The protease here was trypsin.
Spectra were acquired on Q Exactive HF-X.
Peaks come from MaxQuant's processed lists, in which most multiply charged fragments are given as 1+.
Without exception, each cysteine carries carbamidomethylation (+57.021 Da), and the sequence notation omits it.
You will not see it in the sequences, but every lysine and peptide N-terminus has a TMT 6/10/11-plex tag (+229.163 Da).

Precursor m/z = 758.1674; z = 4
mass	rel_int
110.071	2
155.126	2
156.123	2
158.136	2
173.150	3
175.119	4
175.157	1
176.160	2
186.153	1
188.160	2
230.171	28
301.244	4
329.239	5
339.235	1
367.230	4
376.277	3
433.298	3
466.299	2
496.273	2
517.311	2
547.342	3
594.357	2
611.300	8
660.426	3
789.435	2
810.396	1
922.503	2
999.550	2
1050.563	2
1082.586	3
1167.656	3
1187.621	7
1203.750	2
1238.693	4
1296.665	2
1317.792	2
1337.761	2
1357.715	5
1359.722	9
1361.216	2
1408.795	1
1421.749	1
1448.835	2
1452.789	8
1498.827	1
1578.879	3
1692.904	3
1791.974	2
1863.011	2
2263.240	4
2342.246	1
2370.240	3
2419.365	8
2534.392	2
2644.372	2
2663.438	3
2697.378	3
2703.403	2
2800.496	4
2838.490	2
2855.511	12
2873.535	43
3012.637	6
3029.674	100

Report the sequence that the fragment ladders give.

Neutral mass 3028.640 Da (precursor m/z 758.1674, 4+).

y series, C-terminal residue first, counted from water plus a proton (19.018):
y1 376.277: +357.259 = K(+229.16)
y2 433.298: +57.021 = G
y3 547.342: +114.044 = N
y4 660.426: +113.084 = L/I
y 1203.750: +543.324 = possibly K(+229.16) + W
y 1317.792: +114.042 = N
y 1448.835: +131.043 = M
y 1692.904: +244.069 = possibly D + E, or M(+15.99) + P
y 1791.974: +99.070 = V
y 1863.011: +71.037 = A
y 2419.365: +556.354 = residues left unassigned
y 2534.392: +115.027 = D
y 2663.438: +129.046 = E
Intact peptide (MH+) less the final y ion: 366.21 = H with the terminal +229.16

Beginning at a proton (1.007), read the b ions from the N-terminus:
b1 367.230: +366.223 = H with the terminal +229.16
b2 496.273: +129.043 = E
b3 611.300: +115.027 = D
b5 810.396: +199.096 = possibly A + Q
b6 1167.656: +357.260 = K(+229.16)
b7 1238.693: +71.037 = A
b8 1337.761: +99.068 = V
b9 1452.789: +115.028 = D
b 2370.240: +917.451 = residues left unassigned

Given the precursor mass, the b ion at 1452.789 and the y ion at 1448.835 break bonds that are 129.03 apart: E

Partial sequence: HED{199.096}KAVDEMN{543.324}LNGK. L stands for leucine or isoleucine, which have the same mass.

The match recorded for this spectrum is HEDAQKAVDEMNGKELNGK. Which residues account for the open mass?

199.096 Da is AQ, whose residues add up to 199.096.
543.324 Da is GK[TMT6plex]E, whose residues add up to 543.322.
Total: 3028.642 Da calculated, 3028.640 Da from the precursor.

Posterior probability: 99%
Fragment ions:
110.071  Imm-H
230.171  whole tag
339.235  a1
367.230  b1
376.277  y1
433.298  y2
496.273  b2
547.342  y3
611.300  b3
660.426  y4
789.435  y10^2
810.396  b5
1167.656  b6
1203.750  y7
1238.693  b7
1317.792  y8
1337.761  b8
1448.835  y9
1452.789  b9
1692.904  y11
1791.974  y12
1863.011  y13
2342.246  a15
2370.240  b15
2419.365  y16
2534.392  y17
2663.438  y18
3029.674  p